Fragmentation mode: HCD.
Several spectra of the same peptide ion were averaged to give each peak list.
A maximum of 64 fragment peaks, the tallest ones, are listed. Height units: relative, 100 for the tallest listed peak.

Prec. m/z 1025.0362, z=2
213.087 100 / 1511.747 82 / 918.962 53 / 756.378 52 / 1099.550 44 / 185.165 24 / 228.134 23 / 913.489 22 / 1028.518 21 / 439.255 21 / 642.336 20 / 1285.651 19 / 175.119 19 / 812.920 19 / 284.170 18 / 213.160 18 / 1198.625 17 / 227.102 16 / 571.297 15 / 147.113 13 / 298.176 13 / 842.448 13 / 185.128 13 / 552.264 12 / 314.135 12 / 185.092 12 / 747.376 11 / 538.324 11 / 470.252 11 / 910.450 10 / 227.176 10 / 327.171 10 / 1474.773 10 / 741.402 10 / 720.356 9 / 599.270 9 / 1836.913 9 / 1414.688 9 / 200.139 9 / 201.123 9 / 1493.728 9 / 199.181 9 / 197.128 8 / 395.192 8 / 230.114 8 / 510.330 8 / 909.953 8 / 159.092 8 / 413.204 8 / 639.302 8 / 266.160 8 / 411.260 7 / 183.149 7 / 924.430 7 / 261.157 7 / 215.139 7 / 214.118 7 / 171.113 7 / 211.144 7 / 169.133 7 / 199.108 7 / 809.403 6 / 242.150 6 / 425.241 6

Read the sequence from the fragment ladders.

The uncharged mass of the precursor at m/z 1025.0362 (2+) is 2048.058 Da.

The y series goes from the C-terminus, and its starting value is water plus a proton (19.018):
y1 147.113: +128.095 = K
y2 284.170: +137.057 = H
y3 470.252: +186.082 = W
y4 571.297: +101.045 = T
y5 642.336: +71.039 = A
y6 741.402: +99.066 = V
y7 842.448: +101.046 = T
y8 913.489: +71.041 = A
y9 1028.518: +115.029 = D
y10 1099.550: +71.032 = A
y11 1198.625: +99.075 = V
y12 1285.651: +87.026 = S
y13 1414.688: +129.037 = E
y14 1511.747: +97.059 = P
y 1836.913: +325.166 = a stretch of undetermined residues
Spacing between the final y ion and MH+: 212.15 = a gap, perhaps L/I + V

Start at 1.007 (a proton) and follow the b series from the N-terminus:
b2 213.160: +212.153 = a gap, perhaps L/I + V
b4 425.241: +212.081 = a gap, perhaps D + P
b5 538.324: +113.083 = L/I

The steps fix <gap 212.153><gap 212.081>LPESVADATVATWHK, where a mass stands for residues that they leave open. Mass does not tell L from I, so L stands for either.

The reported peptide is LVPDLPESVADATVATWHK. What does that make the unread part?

The gap of 212.153 is LV, calculated 212.152.
The gap of 212.081 is PD, calculated 212.080.
Whole peptide: calculated 2048.058 Da, measured 2048.058.

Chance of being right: 99%
Ion assignments: int PD at 213.087, y14 at 1511.747, y17^2 at 918.962, y14^2 at 756.378, y10 at 1099.550, a2 at 185.165, y8 at 913.489, y9 at 1028.518, y5 at 642.336, y12 at 1285.651, y15^2 at 812.920, y2 at 284.170, b2 at 213.160, y11 at 1198.625, int PE at 227.102, y4 at 571.297, y1 at 147.113, y7 at 842.448, int PDLPE at 552.264, int PES at 314.135, int PD-CO at 185.092, y14-H2O^2 at 747.376, b5 at 538.324, y3 at 470.252, y17-NH3^2 at 910.450, y6 at 741.402, int PESVAD at 599.270, y17 at 1836.913, y13 at 1414.688, int TV at 201.123, y14-H2O at 1493.728, int VP at 197.128, a5 at 510.330, y17-H2O^2 at 909.953, immonium W at 159.092, int PESV at 413.204, int PDLPES at 639.302, y2-H2O at 266.160, int LP-CO at 183.149, int VA at 171.113, int LP at 211.144, int VP-CO at 169.133, int PE-CO at 199.108, b4 at 425.241